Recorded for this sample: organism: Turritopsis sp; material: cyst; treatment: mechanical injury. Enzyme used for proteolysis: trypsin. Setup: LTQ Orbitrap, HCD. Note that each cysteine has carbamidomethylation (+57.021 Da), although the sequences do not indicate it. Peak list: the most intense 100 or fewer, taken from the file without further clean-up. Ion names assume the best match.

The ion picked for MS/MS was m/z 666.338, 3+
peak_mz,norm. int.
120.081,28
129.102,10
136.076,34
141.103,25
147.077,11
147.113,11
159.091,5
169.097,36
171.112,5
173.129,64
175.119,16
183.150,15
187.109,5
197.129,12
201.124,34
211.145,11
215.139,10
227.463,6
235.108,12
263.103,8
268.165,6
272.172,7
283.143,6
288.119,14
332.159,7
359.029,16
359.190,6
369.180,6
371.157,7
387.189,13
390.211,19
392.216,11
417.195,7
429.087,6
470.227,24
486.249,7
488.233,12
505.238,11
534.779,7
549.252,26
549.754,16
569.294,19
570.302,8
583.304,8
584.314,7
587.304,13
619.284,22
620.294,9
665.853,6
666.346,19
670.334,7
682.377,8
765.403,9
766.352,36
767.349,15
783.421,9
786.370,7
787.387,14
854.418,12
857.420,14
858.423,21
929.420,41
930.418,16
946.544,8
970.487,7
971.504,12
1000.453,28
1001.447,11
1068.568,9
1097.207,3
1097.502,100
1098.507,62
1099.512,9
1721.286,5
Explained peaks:
175.12,y1+ +R
390.21,y3+ +SQ
505.24,y4+ +D
619.28,y5+ +N
766.35,y6+ +F
929.42,y7+ +Y
1000.45,y8+ +A
1097.50,y9+ +P
549.25,y9++
201.12,b2+ +SI
417.20,b4+ +TD
488.23,b5+ +A
587.30,b6+ +V
470.23,b5-H2O+
569.29,b6-H2O+
682.38,b7-H2O+
783.42,b8-H2O+
173.13,a2+
141.10,int. PA-CO
169.10,int. PA
171.11,int. AV
197.13,int. VP
215.14,int. IT
235.11,int. AY
268.17,int. VPA
288.12,int. TDA
332.16,int. PAY
387.19,int. TDAV
120.08,imm. F
136.08,imm. Y
549.75,y9++ isotope
570.30,b6-H2O+ isotope
767.35,y6+ isotope
930.42,y7+ isotope
1098.51,y9+ isotope
1099.51,y9+ 2nd isotope
Putative IDs:
- SITDAVITVPAYFNDSQR [confident]
Mods: none | Theoretical neutral mass: 1995.9902 Da | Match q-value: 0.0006 | Residues whose order the peaks leave open: S1-I2, T3-D4, I7-V9, S16-Q17